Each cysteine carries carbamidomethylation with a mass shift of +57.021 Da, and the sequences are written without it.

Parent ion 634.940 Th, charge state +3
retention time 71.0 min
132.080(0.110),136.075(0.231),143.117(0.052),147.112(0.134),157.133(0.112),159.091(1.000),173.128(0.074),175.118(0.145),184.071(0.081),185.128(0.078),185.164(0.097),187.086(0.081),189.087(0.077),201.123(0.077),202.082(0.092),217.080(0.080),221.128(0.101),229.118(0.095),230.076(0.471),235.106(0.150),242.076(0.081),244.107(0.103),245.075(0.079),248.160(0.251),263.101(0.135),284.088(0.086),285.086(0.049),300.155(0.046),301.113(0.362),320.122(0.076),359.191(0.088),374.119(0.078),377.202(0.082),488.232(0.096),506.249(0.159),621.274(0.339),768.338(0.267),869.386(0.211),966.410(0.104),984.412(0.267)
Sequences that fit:
* NDAIDFGWDTFDEETK (prob. 99%)
PTMs: none
Formula: C84H115N19O32
From protein: Uncharacterized protein (PTTT1_LOCUS15334, A0A8J9T9Z0)
Residues: 106-121
Protein's organism: Phaeodactylum tricornutum
Observed mass: 1901.798 Da
Order not shown by the fragments: N1-D2, I4-W8
Peak assignments: Imm-W at 159.091; b2 at 230.076; b3 at 301.113; y5 at 621.274; y8 at 984.412; y6 at 768.338; y2 at 248.160; y7 at 869.386; y4 at 506.249; internal DF-CO at 235.106; internal DF at 263.101; y1 at 147.112; internal AI-CO at 157.133; y8-H2O at 966.410; internal GW at 244.107; y4-H2O at 488.232; internal ID at 229.118; a2 at 202.082; y3-H2O at 359.191; b3-NH3 at 284.088; y3 at 377.202; internal DT at 217.080; internal DE at 245.075; internal DEE at 374.119; internal AI at 185.128; internal DT-CO at 189.087; internal ID-CO at 201.123; internal DFG at 320.122; internal DAI at 300.155

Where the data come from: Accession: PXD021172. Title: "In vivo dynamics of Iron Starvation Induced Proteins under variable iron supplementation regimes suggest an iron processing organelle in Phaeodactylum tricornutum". Biological source: Phaeodactylum tricornutum. Conditions of this sample: material: cells. Protease: trypsin. Data were collected on Q Exactive Plus.